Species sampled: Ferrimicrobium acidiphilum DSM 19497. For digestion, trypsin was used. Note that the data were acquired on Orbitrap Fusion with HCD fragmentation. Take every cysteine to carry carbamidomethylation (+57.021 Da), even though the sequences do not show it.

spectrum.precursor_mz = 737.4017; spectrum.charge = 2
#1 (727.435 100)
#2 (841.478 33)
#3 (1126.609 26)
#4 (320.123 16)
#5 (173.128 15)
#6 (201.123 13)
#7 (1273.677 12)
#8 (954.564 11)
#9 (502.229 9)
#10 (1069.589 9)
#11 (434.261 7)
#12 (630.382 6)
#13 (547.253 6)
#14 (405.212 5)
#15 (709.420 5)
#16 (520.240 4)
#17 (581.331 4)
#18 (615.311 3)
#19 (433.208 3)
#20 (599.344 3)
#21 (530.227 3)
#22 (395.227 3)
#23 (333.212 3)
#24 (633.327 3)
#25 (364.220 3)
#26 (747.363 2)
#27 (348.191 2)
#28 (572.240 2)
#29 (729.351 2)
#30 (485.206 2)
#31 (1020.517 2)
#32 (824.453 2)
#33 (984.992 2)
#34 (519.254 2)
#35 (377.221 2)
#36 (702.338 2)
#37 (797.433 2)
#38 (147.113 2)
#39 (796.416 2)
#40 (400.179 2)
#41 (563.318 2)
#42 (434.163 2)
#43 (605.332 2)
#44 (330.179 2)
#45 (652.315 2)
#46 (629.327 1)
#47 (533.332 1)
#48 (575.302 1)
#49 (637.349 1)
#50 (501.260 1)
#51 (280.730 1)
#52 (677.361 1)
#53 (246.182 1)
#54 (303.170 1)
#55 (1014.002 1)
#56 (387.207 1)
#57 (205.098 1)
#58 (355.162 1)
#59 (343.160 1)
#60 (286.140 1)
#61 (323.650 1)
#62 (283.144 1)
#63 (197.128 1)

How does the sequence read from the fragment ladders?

Charge 2+ and m/z 737.4017 put the neutral mass of the precursor at 1472.789 Da.

y series, read from the C-terminus, beginning at water plus a proton (19.018):
y1 147.113: +128.095 = K
y2 246.182: +99.069 = V
y3 333.212: +87.030 = S
y4 434.261: +101.049 = T
y5 533.332: +99.071 = V
y6 630.382: +97.050 = P
y7 727.435: +97.053 = P
y8 841.478: +114.043 = N
y9 954.564: +113.086 = L/I
y10 1069.589: +115.025 = D
y11 1126.609: +57.020 = G
y12 1273.677: +147.068 = F
Last y ion to MH+: 200.12 = possibly L/I + S, or T + V (order not shown)

Take a proton (1.007) as the start and read the b series from the N-terminus:
b2 201.123: +200.116 = possibly L/I + S, or T + V (order not shown)
b3 348.191: +147.068 = F
b4 405.212: +57.021 = G
b5 520.240: +115.028 = D
b6 633.327: +113.087 = L/I
b7 747.363: +114.036 = N

Together the steps give <200.116>FGDLNPPVTSVK, with each open stretch written as its mass. Leu and Ile weigh the same, so both are written L.

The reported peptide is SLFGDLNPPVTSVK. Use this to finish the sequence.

Gap 200.116 -> SL (200.116)
Total: 1472.787 Da calculated, 1472.789 Da from the precursor.

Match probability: 99%
Fragment ions:
147.113 y1
173.128 a2
197.128 PV internal
201.123 b2
205.098 FG internal
246.182 y2
286.140 GDL internal
320.123 FGD internal
330.179 b3-H2O
333.212 y3
343.160 DLN internal
348.191 b3
364.220 y7++
377.221 a4
387.207 b4-H2O
395.227 PPVT internal
400.179 GDLN internal
405.212 b4
433.208 LFGD internal
434.261 y4
502.229 b5-H2O
520.240 b5
533.332 y5
581.331 PPVTSV internal
605.332 a6
615.311 b6-H2O
630.382 y6
633.327 b6
637.349 y12++
709.420 y7-H2O
727.435 y7
729.351 b7-H2O
747.363 b7
824.453 y8-NH3
841.478 y8
954.564 y9
1069.589 y10
1126.609 y11
1273.677 y12